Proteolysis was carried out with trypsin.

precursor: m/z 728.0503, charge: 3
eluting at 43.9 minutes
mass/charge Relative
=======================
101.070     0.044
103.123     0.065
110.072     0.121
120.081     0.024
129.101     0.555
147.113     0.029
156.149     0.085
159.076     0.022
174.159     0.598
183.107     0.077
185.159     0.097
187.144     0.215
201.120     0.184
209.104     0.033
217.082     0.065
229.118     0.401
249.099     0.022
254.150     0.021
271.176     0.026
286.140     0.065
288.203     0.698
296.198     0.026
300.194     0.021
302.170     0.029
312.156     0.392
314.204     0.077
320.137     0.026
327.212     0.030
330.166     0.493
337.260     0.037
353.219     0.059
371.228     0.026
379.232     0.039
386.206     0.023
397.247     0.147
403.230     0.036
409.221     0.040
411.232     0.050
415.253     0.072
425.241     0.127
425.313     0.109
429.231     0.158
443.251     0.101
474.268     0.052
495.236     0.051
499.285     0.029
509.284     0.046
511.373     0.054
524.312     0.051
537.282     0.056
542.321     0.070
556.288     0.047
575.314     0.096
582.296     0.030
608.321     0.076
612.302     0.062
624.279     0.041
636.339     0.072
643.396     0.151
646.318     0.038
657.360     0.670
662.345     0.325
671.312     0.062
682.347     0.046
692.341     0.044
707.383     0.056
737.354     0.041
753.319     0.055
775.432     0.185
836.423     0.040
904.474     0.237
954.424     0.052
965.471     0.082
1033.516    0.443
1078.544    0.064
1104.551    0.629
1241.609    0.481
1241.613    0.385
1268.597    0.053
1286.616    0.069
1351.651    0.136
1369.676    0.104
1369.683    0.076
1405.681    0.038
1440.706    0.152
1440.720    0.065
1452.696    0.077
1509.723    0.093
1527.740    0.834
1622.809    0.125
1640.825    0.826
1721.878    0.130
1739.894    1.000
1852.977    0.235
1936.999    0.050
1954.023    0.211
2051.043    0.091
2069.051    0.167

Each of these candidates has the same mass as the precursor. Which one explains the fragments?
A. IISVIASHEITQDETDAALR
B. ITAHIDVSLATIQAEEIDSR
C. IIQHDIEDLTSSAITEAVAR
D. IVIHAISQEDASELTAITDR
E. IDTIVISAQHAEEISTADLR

E, i.e. IDTIVISAQHAEEISTADLR.

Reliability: near certain, 99%
Explained peaks: 288.203 y2; 403.230 y3; 474.268 y4; 575.314 y5; 662.345 y6; 775.432 y7; 904.474 y8; 1033.516 y9; 1104.551 y10; 1241.613 y11; 1369.676 y12; 1440.706 y13; 1527.740 y14; 1640.825 y15; 1739.894 y16; 1852.977 y17; 1954.023 y18; 2069.051 y19; 229.118 b2; 330.166 b3; 443.251 b4; 542.321 b5; 271.176 y2-NH3; 386.206 y3-NH3; 612.302 y11-H2O++; 1351.651 y12-H2O; 1509.723 y14-H2O; 1622.809 y15-H2O; 1721.878 y16-H2O; 1936.999 y18-NH3; 2051.043 y19-H2O; 312.156 b3-H2O; 425.241 b4-H2O; 524.312 b5-H2O; 302.170 a3; 415.253 a4; 159.076 internal-SA; 209.104 internal-HA; 217.082 internal-DT; 300.194 internal-VIS; 371.228 internal-VISA; 429.231 internal-DTIV; 101.070 immonium Q; 110.072 immonium H